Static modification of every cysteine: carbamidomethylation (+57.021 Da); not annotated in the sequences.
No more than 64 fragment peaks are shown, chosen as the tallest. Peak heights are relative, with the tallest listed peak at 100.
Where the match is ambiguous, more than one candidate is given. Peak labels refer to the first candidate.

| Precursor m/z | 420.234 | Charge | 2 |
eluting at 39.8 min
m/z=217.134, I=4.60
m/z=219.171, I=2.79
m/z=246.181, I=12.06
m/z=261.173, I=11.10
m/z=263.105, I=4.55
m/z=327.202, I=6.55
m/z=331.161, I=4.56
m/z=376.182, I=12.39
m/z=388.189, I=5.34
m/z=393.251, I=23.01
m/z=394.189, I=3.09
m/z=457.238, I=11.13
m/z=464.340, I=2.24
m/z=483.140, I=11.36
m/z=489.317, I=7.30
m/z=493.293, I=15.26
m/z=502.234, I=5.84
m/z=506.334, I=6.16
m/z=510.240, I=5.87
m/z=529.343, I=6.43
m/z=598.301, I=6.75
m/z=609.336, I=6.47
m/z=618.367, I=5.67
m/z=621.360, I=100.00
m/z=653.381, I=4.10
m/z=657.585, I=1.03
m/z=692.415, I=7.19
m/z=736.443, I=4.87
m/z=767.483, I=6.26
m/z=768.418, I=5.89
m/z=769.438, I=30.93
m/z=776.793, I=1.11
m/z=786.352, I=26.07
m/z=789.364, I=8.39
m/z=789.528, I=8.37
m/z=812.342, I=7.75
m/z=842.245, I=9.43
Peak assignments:
y2 +VK 246.181
y3 +F 393.251
y4 +I 506.334
y5 +D 621.360
Best hit: AFDIFVK (firm)
Modified residues: none; Molecular formula: C42H62N8O10; Calculated mass: 838.4589 Da; Matched intensity: 35%; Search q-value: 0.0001; Precursor neutral mass: 838.453 Da

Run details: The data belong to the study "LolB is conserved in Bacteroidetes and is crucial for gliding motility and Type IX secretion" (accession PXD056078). The sample was obtained from Flavobacterium johnsoniae. The proteins underwent trypsin digestion. Note that the instrument was timsTOF Pro.